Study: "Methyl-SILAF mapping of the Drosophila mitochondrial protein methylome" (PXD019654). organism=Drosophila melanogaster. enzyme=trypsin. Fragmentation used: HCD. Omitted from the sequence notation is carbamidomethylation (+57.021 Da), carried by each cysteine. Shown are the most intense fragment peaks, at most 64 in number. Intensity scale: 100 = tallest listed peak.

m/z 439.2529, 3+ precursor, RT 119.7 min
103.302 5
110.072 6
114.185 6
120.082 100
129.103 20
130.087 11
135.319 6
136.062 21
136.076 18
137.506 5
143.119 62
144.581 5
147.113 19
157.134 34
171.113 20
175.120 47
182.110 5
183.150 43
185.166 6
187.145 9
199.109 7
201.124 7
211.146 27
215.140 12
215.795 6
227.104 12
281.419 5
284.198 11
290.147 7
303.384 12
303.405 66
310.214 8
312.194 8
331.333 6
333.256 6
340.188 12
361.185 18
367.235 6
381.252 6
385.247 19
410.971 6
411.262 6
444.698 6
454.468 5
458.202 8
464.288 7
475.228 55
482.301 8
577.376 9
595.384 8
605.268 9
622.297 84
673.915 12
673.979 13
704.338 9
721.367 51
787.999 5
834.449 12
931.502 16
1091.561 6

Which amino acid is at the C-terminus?
The residue is arginine (R).

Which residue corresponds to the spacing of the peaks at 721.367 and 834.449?
Gap of 113.082 observed, consistent with residue mass 113.084 for leucine or isoleucine (L/I).

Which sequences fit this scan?
GLITPIVFNADR (confidence 0.99)

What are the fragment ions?
175.12 -> y_1, 290.15 -> y_2, 361.19 -> y_3, 475.23 -> y_4, 622.30 -> y_5, 721.37 -> y_6, 834.45 -> y_7, 931.50 -> y_8, 171.11 -> b_2, 284.20 -> b_3, 385.25 -> b_4, 482.30 -> b_5, 595.38 -> b_6, 458.20 -> y_4-NH3, 605.27 -> y_5-NH3, 704.34 -> y_6-NH3, 367.24 -> b_4-H2O, 464.29 -> b_5-H2O, 577.38 -> b_6-H2O, 143.12 -> a_2, 183.15 -> int. PI-CO, 187.15 -> int. IT-CO, 199.11 -> int. TP, 211.15 -> int. PI, 215.14 -> int. IT, 310.21 -> int. PIV, 312.19 -> int. ITP, 411.26 -> int. TPIV, 120.08 -> imm F

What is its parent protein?
dihydrolipoyllysine-residue acetyltransferase (Dlat, Q9VM14), residues 384 to 395; it is shared, with other genes numbering 1.